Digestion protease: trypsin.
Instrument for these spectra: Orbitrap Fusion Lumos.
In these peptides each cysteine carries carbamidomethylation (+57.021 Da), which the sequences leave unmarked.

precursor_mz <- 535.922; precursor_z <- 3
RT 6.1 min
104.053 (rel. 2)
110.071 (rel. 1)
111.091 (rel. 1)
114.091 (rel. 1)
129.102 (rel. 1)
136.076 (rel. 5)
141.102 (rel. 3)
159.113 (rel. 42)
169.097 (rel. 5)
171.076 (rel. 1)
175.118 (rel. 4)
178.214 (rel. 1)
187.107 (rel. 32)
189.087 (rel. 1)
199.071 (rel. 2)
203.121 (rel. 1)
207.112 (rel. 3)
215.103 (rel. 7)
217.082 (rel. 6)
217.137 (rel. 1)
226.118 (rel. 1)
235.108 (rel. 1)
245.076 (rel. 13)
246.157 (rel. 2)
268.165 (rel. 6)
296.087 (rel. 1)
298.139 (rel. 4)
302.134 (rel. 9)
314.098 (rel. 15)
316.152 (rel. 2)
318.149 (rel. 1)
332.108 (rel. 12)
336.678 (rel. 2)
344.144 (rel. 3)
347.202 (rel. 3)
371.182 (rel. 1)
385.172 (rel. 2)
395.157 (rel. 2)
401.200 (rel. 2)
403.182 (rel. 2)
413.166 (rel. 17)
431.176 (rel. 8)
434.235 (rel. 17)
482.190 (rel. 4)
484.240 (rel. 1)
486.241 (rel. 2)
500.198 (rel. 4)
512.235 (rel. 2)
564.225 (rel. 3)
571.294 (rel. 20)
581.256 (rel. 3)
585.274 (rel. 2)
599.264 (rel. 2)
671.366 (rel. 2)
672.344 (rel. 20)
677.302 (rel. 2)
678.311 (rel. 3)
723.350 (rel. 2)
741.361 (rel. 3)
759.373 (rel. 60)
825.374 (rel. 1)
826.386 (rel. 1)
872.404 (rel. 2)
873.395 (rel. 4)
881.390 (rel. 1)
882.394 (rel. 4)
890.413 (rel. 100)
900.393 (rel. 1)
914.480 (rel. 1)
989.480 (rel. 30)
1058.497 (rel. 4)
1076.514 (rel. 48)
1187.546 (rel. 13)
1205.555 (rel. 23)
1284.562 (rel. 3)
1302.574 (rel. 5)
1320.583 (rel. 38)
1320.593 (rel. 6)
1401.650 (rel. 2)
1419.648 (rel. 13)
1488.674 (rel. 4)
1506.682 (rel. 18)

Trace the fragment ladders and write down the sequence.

The precursor m/z of 535.922 at charge 3+ translates to a neutral mass of 1604.744 Da.

We read the y series from the C-terminus, starting from water plus a proton (19.018):
y1 175.118: +156.100 = R
y2 246.157: +71.039 = A
y3 347.202: +101.045 = T
y4 434.235: +87.033 = S
y5 571.294: +137.059 = H
y6 672.344: +101.050 = T
y7 759.373: +87.029 = S
y8 890.413: +131.040 = M
y9 989.480: +99.067 = V
y10 1076.514: +87.034 = S
y11 1205.555: +129.041 = E
y12 1320.583: +115.028 = D
y13 1419.648: +99.065 = V
y14 1506.682: +87.034 = S
Spacing between the final y ion and MH+: 99.07 = V

b ions read from the N-terminal end; the starting point is a proton (1.007):
b2 187.107: +186.100 = a mass that would fit S + V
b4 401.200: +214.093 = a mass that would fit D + V

The peptide assignment is VSVDESVMSTHSTAR, for which the calculated mass is 1604.746 Da.

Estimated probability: 99%
Explained peaks: 175.118 is y1, 246.157 is y2, 347.202 is y3, 434.235 is y4, 571.294 is y5, 672.344 is y6, 336.678 is y6^2, 759.373 is y7, 890.413 is y8, 989.480 is y9, 1076.514 is y10, 1205.555 is y11, 1320.583 is y12, 1419.648 is y13, 1506.682 is y14, 187.107 is b2, 401.200 is b4, 741.361 is y7-18, 371.182 is y7-18^2, 872.404 is y8-18, 486.241 is y9-18^2, 1058.497 is y10-18, 1187.546 is y11-18, 1302.574 is y12-18, 1401.650 is y13-18, 1488.674 is y14-18, 169.097 is b2-18, 268.165 is b3-18, 512.235 is b5-18, 599.264 is b6-18, 159.113 is a2, 171.076 is internal ST-18, 189.087 is internal ST, 199.071 is internal ES-18, 215.103 is internal VD, 217.082 is internal ES, 245.076 is internal DE, 298.139 is internal ESV-18, 302.134 is internal SVD, 314.098 is internal DES-18, 316.152 is internal ESV, 318.149 is internal SVM, 332.108 is internal DES, 344.144 is internal VDE, 431.176 is internal SVDE, 104.053 is imm M, 110.071 is imm H